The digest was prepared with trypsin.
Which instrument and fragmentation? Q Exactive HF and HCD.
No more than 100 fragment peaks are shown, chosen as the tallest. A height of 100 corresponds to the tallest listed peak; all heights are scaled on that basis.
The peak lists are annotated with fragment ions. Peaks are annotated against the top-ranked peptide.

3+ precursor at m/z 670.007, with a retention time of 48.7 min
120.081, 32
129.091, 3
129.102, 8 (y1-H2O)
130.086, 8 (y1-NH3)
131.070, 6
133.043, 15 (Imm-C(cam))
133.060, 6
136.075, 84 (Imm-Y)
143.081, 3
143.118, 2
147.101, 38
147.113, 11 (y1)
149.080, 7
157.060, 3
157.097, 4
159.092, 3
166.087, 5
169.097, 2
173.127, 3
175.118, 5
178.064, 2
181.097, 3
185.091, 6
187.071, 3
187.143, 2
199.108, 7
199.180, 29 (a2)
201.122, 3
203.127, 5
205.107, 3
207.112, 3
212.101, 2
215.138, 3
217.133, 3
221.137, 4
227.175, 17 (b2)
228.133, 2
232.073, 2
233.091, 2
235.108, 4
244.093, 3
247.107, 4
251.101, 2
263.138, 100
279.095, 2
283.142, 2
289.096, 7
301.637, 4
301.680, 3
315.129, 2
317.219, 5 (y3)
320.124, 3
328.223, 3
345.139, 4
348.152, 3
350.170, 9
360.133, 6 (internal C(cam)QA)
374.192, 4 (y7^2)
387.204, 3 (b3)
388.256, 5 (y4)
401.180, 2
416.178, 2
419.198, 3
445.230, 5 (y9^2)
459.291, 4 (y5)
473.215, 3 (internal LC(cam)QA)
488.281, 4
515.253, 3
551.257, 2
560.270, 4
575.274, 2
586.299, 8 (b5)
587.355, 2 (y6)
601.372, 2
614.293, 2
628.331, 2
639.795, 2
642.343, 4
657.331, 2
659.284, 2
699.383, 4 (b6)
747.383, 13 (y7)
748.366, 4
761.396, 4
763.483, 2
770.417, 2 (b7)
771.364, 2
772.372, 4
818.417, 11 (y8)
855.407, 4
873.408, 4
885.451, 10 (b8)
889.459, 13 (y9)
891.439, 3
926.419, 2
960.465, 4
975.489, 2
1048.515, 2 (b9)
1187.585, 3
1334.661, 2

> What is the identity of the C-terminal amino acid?
It is lysine (K).

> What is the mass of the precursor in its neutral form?
Mass (neutral) 2006.999 Da, computed as (m/z − 1.00728) × 3.

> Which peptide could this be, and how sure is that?
ILC(cam)QALADYAAAC(cam)QAAGIK
Conf.: 99%

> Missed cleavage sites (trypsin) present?
Zero.

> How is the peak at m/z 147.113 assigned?
m/z 147.113 is labelled y1, which refers to the last residue (K), charge 1+.